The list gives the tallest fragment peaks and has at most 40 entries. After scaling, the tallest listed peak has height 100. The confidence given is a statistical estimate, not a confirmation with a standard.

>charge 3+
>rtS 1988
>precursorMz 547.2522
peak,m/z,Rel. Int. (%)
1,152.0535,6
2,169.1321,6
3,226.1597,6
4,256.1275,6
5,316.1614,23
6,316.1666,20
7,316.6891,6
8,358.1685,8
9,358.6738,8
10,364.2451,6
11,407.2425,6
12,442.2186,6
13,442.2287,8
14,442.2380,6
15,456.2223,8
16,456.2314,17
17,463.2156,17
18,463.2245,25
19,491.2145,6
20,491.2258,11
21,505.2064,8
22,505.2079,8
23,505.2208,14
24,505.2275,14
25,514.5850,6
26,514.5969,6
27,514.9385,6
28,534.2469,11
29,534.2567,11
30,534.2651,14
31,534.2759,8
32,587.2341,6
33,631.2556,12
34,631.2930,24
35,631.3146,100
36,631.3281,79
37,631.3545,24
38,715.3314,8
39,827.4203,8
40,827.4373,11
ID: KPRS(ph)PS(ph)PVPASGSGR
Estimated confidence: fairly high
Modifications: phosphorylation on S4 and phosphorylation on S6
Molecular formula: C62H108N22O26P2
Error: +4.1 ppm
Matched intensity: 41%
Bond coverage: 4 of 14
Residues the ladder does not order: K1-S6, P7-V8, S11-R15
Assignments:
| m/z | ion |
|---|---|
| 256.13 | int(PAS) |
| 316.16 | y7++ |
| 358.17 | b6-H3PO4++ |
| 364.25 | b3-H2O |
| 456.23 | b8-H3PO4++ |
| 463.22 | y5 |
| 505.22 | b8++ |
| 514.60 | parent-H3PO4+++ |
| 534.27 | y6 |
| 631.31 | y7 |
| 715.33 | b6-H3PO4 |
| 827.44 | y9 |

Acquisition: The sample comes from Chlamydomonas reinhardtii. The protein sample was treated with trypsin for digestion. For these measurements the instrument was TripleTOF 5600.